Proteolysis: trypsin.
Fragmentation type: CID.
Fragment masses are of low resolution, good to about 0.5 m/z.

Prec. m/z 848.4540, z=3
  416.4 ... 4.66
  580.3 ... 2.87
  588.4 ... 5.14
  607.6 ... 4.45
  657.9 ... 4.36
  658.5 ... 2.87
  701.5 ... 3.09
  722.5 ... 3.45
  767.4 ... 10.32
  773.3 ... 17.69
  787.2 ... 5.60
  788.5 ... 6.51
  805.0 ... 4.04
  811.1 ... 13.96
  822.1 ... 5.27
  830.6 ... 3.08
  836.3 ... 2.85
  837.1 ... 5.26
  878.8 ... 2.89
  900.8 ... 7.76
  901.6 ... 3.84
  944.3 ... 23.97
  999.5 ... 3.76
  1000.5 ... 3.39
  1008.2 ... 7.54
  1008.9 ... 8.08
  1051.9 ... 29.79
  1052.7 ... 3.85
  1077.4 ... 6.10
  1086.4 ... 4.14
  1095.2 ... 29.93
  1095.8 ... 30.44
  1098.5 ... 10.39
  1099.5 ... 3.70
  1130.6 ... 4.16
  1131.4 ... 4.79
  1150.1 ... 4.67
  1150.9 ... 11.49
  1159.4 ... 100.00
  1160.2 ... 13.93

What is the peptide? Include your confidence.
{"ILGASSQSNLEETGRVLSIGDGIAR": "firm, 99%"}

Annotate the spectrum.
- 416.4: y4
- 588.4: y6
- 607.6: y12(2+)
- 701.5: y7
- 722.5: y14(2+)
- 773.3: y23(3+)
- 787.2: y15(2+)
- 788.5: y8
- 811.1: y24(3+)
- 822.1: b16(2+)
- 878.8: b17(2+)
- 900.8: y17(2+)
- 944.3: y18(2+)
- 1008.2: y19(2+)
- 1051.9: y20(2+)
- 1095.2: y21(2+)
- 1130.6: y22(2+)
- 1159.4: y23(2+)

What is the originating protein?
ATP synthase subunit alpha (CGI_10024501, K1R6Z7), residues 59 to 83 (not unique: other genes encoding it, 2).

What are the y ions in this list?
y4, y6, y7, y8, y12, y14, y15, y17, y18, y19, y20, y21, y22, y23 and y24.

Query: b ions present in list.
b16 and b17.